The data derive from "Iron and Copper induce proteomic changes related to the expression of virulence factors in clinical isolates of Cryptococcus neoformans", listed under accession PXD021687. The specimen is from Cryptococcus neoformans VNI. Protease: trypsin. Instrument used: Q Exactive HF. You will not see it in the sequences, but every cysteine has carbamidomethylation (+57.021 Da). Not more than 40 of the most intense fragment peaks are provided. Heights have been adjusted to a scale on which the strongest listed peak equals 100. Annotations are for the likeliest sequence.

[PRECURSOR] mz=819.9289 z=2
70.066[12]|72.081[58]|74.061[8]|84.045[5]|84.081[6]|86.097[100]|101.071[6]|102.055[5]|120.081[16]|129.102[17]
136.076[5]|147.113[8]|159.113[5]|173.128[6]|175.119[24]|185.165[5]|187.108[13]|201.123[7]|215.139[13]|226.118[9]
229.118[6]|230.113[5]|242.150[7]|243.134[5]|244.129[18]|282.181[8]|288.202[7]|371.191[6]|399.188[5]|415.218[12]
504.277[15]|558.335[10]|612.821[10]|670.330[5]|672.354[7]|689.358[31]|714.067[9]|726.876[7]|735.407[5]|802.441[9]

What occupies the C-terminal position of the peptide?
Arginine (R)

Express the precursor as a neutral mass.
Applying (m/z − 1.00728) × 2 yields 1637.843 Da.

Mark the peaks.
y_1: 175.119
y_2: 288.202
y_5: 558.335
y_10 2+: 612.821
y_11 2+: 670.330
y_12 2+: 726.876
b_2: 187.108
b_4: 415.218
b_6: 672.354
b_3-H2O: 282.181
a_2: 159.113
SI-CO internal: 173.128
SI internal: 201.123
ID internal: 229.118
DK internal: 244.129
imm(V): 72.081
imm(E-H2O): 84.045
imm(K-NH3): 84.081
imm(L/I): 86.097
imm(E): 102.055
imm(F): 120.081

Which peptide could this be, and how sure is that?
VSIDKEDFFGNVLR
Certainty: 99%
Also possible: n/a